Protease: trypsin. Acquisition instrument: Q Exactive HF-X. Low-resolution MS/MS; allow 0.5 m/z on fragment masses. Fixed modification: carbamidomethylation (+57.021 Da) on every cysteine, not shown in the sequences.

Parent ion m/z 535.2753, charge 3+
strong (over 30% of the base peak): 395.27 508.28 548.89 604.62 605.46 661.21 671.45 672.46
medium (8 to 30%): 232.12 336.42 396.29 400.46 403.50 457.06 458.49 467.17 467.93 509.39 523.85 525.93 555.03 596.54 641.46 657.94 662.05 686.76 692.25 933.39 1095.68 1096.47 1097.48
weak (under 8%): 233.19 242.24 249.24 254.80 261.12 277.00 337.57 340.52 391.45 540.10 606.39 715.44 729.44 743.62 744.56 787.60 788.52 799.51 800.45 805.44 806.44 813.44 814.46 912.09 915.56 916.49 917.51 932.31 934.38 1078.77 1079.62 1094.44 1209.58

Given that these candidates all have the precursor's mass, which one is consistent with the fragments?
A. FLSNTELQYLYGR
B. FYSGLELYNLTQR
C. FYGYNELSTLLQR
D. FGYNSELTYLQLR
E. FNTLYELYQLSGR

Which one? A, FLSNTELQYLYGR.

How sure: 0.99
Interpreted peaks: 232.12 (y2), 254.80 (y4²⁺), 261.12 (b2), 336.42 (y5²⁺), 395.27 (y3), 396.29 (y3 isotope), 400.46 (y6²⁺), 403.50 (b7²⁺), 457.06 (y7²⁺), 458.49 (b8-H2O²⁺), 467.17 (b8²⁺), 508.28 (y4), 509.39 (y4 isotope), 548.89 (b9²⁺), 596.54 (b10-H2O²⁺), 605.46 (b10²⁺), 671.45 (y5), 686.76 (b11²⁺), 692.25 (b6), 715.44 (b12²⁺), 799.51 (y6), 800.45 (y6 isotope), 805.44 (b7), 806.44 (b7 isotope), 916.49 (b8-NH3), 917.51 (b8-NH3 isotope), 933.39 (b8), 934.38 (b8 isotope), 1096.47 (b9), 1097.48 (b9 isotope), 1209.58 (b10)